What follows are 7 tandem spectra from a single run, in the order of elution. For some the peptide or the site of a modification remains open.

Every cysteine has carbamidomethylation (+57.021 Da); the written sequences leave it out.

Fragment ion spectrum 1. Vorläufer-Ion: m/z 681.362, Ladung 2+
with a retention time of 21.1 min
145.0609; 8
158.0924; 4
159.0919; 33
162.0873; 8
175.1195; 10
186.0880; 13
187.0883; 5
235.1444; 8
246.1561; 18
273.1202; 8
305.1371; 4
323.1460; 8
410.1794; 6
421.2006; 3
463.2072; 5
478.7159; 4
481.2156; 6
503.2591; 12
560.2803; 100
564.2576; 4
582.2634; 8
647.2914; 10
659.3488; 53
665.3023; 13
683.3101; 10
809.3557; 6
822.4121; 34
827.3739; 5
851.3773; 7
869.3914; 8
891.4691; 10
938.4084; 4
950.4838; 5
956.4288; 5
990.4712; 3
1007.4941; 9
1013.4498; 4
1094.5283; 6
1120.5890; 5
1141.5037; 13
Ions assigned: none
Suggested sequence: unknown

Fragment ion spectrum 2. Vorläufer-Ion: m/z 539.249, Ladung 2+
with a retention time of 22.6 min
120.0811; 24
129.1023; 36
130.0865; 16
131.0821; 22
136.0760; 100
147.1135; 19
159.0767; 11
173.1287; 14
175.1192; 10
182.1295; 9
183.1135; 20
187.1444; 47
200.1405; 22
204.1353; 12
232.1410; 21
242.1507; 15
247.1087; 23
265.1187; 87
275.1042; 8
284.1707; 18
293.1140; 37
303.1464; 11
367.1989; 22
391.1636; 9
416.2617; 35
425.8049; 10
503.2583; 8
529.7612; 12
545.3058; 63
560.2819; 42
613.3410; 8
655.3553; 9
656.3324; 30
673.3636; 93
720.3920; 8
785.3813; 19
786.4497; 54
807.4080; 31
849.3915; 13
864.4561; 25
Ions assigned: 147.1135 -> y1 +K | 204.1353 -> y2 +G | 367.1989 -> y3 +Y | 613.3410 -> y5 +FV | 785.3813 -> y7 +GD | 293.1140 -> b2 +YE | 129.1023 -> y1-H2O | 130.0865 -> y1-NH3 | 275.1042 -> b2-H2O | 265.1187 -> a2 | 120.0811 -> F immonium | 136.0760 -> Y immonium
Suggested sequence: YEGDFVYGK (strong)
Theoretical neutral mass: 1076.4815 Da; Bonds covered: 5 of 8

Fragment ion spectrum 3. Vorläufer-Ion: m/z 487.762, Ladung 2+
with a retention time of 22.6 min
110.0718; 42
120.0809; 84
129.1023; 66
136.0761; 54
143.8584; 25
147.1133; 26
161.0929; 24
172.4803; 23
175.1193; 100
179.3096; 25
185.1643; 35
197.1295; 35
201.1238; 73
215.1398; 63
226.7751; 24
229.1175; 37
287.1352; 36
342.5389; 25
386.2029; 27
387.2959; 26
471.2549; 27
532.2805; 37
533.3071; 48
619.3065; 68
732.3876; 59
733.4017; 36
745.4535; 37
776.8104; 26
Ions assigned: none
Suggested sequence: not identified

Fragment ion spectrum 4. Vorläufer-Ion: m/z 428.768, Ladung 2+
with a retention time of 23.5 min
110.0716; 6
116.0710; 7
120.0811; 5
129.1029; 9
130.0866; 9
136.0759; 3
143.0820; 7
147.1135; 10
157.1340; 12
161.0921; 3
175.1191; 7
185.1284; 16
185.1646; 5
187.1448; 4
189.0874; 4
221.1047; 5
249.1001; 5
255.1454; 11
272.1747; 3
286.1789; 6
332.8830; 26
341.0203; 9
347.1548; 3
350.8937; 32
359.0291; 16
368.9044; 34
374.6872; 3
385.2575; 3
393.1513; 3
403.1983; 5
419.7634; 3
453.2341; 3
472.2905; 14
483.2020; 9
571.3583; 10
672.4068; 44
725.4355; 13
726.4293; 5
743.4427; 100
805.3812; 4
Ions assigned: none
Suggested sequence: unknown

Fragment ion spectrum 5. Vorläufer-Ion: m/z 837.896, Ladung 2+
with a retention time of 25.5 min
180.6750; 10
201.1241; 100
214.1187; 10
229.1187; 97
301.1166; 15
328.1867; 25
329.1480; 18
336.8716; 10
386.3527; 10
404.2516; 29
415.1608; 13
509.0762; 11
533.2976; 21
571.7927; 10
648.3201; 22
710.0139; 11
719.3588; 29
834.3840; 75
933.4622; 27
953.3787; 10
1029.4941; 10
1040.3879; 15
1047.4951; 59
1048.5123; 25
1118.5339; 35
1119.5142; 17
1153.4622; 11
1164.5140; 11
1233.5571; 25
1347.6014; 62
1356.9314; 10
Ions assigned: 404.2516 -> y4 | 533.2976 -> y5 +E | 648.3201 -> y6 +D | 719.3588 -> y7 +A | 834.3840 -> y8 +D | 1047.4951 -> y10 +NV | 1118.5339 -> y11 +A | 1233.5571 -> y12 +D | 1347.6014 -> y13 +N | 229.1187 -> b2 +DL | 328.1867 -> b3 +V | 1029.4941 -> y10-H2O | 201.1241 -> a2 | 214.1187 -> VN internal | 301.1166 -> NDA internal | 329.1480 -> VND internal | 415.1608 -> NDAN internal
Suggested sequence: DLVNDANVDADESGLK (very strong)
Theoretical neutral mass: 1673.7744 Da; Bonds covered: 10 of 15

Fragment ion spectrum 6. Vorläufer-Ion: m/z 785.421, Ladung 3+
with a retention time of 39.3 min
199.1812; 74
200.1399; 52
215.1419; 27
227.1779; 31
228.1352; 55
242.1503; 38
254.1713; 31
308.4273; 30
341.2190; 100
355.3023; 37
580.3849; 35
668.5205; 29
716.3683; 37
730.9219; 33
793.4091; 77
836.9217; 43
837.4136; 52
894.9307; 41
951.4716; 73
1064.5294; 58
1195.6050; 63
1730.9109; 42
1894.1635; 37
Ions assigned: none
Suggested sequence: no reliable match

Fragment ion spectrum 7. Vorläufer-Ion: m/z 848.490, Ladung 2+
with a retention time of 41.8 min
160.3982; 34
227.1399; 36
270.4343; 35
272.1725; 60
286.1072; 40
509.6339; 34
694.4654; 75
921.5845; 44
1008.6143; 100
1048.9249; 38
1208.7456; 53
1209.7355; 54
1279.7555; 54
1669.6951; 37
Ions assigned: 272.1725 -> y2 +PR | 694.4654 -> y6 | 921.5845 -> y8 +NI | 1008.6143 -> y9 +S | 1208.7456 -> y11 +SL | 1279.7555 -> y12 +A | 286.1072 -> b3-H2O
Suggested sequence: SESIASLSNIPLLVPR (strong)
Theoretical neutral mass: 1694.9567 Da; Bonds covered: 6 of 15

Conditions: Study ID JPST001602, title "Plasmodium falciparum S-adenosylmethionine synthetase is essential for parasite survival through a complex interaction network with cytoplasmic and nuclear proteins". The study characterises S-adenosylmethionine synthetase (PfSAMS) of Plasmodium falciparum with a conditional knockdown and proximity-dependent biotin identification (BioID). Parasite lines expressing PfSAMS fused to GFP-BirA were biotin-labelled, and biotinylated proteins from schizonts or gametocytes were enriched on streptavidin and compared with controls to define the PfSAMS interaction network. Recorded for this sample: organism: Plasmodium falciparum; strain: NF54; extract: streptavidin pull-down of biotinylated proteins; method: nanoLC-MS/MS Orbitrap Exploris 480 DDA positive mode. Proteins were digested with trypsin. Fragmentation mode: HCD.